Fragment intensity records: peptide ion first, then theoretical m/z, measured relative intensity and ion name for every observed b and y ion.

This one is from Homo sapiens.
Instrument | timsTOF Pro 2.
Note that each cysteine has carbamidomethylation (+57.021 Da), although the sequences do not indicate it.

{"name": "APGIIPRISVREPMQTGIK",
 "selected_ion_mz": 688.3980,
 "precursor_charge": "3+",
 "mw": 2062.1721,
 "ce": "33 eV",
 "peakList": [[339.2027, 88, "b4"], [452.2867, 56, "b5"], [546.3246, 49, "y5"], [580.8668, 72, "b11++"], [677.3651, 100, "y6"], [693.9144, 57, "b13++"], [774.4178, 14, "y7"], [806.4536, 61, "y14++"], [823.4640, 56, "b15++"], [862.9956, 64, "y15++"], [873.9878, 39, "b16++"], [902.4985, 83, "b17++"], [905.5567, 55, "b9"], [948.0484, 90, "y17++"], [959.0406, 57, "b18++"], [996.5748, 56, "y18++"]]}

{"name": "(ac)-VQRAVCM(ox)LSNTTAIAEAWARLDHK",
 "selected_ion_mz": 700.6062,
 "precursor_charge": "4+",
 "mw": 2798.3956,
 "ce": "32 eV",
 "peakList": [[284.1717, 37, "y2"], [452.2124, 20, "b7++"], [463.2538, 24, "y7++"], [498.7723, 14, "y8++"], [508.7544, 17, "b8++"], [512.2827, 9, "y4"], [552.2704, 16, "b9++"], [563.2936, 17, "y9++"], [598.8122, 34, "y10++"], [655.3542, 21, "y11++"], [659.8157, 68, "b11++"], [668.3839, 12, "y5"], [690.8727, 73, "y12++"], [739.4210, 10, "y6"], [741.3966, 49, "y13++"], [745.8582, 10, "b13++"], [791.9205, 43, "y14++"], [848.9419, 65, "y15++"], [892.4579, 100, "y16++"], [902.4400, 25, "b16++"], [903.4175, 13, "b7"], [925.5002, 3, "y7"], [948.9999, 37, "y17++"], [996.5374, 9, "y8"], [1016.5016, 19, "b8"], [1030.9983, 7, "b18++"], [1102.5330, 15, "y19++"], [1103.5336, 10, "b9"], [1125.5800, 22, "y9"], [1187.5857, 22, "y21++"], [1196.6171, 1, "y10"], [1309.7012, 14, "y11"], [1380.7383, 4, "y12"]]}

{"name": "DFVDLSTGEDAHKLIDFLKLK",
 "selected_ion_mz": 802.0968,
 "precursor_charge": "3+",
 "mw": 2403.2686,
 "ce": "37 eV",
 "peakList": [[263.1026, 42, "b2"], [362.1711, 50, "b3"], [477.1980, 77, "b4"], [590.2820, 36, "b5"], [648.4443, 32, "y5"], [663.4188, 38, "y11++"], [677.3141, 9, "b6"], [720.9323, 20, "y12++"], [763.4713, 20, "y6"], [778.3618, 18, "b7"], [813.9643, 51, "y14++"], [821.4096, 37, "b15++"], [835.3832, 26, "b8"], [864.4882, 86, "y15++"], [908.0042, 100, "y16++"], [964.5462, 18, "y17++"], [989.6394, 46, "y8"], [1008.9993, 32, "b18++"], [1022.0597, 54, "y18++"], [1071.5939, 33, "y19++"], [1129.5887, 11, "b20++"], [1325.8303, 5, "y11"], [1440.8573, 30, "y12"]]}

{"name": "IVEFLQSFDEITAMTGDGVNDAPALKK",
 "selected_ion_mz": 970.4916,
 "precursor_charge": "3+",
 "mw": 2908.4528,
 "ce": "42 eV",
 "peakList": [[213.1598, 15, "b2"], [342.2024, 97, "b3"], [388.2918, 75, "y3"], [489.2708, 49, "b4"], [506.7929, 100, "y10++"], [556.3817, 48, "y5"], [602.3548, 51, "b5"], [627.4188, 23, "y6"], [643.3409, 88, "y13++"], [730.4134, 72, "b6"], [794.9036, 77, "y16++"], [851.4456, 36, "y17++"], [856.4887, 30, "y8"], [964.5139, 58, "b8"], [973.4804, 6, "y19++"], [1012.5786, 54, "y10"], [1047.0146, 97, "y20++"], [1090.5306, 46, "y21++"], [1154.5599, 64, "y22++"], [1184.6270, 6, "y12"], [1211.1019, 40, "y23++"], [1284.6361, 54, "y24++"], [1285.6747, 46, "y13"], [1321.6675, 38, "b11"], [1349.1575, 36, "y25++"], [1398.6917, 81, "y26++"], [1416.7151, 26, "y14"], [1487.7522, 28, "y15"], [1588.7999, 22, "y16"]]}

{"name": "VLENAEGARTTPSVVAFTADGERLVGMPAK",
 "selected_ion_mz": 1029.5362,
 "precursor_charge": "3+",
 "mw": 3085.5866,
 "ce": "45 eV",
 "peakList": [[315.2027, 100, "y3"], [529.2948, 55, "y10++"], [656.3250, 31, "b6"], [1015.5131, 51, "b20++"], [1023.5381, 67, "y20++"], [1057.5823, 24, "y10"], [1386.7029, 48, "b27++"], [1425.7333, 39, "b14"], [1470.7478, 36, "b29++"]]}